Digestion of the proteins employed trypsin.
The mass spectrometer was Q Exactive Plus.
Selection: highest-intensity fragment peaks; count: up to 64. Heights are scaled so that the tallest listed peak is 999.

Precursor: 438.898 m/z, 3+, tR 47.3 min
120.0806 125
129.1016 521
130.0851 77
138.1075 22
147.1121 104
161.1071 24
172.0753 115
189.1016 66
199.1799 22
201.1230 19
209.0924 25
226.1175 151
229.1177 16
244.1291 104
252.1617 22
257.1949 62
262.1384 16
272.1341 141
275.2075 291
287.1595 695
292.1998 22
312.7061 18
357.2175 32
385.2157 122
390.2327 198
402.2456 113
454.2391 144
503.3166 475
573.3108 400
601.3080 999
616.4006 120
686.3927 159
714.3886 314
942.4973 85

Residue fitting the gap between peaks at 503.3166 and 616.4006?
Delta = 113.0840; match: leucine or isoleucine (L/I) (residue mass 113.0841).

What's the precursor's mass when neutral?
Using (m/z − 1.00728) × 3, the mass is 1313.672 Da.

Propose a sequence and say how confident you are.
RDLS[Phospho]FLLDKK
Posterior probability: 0.99

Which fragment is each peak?
147.1121,y1
275.2075,y2
138.1075,y2^2
390.2327,y3
503.3166,y4
252.1617,y4^2
616.4006,y5
272.1341,b2
385.2157,b3
129.1016,y1-18
130.0851,y1-17
257.1949,y2-18
454.2391,b4-98
601.3080,b5-98
714.3886,b6-98
942.4973,b8-98
201.1230,DL-28 internal
229.1177,DL internal
244.1291,DK internal
120.0806,immonium F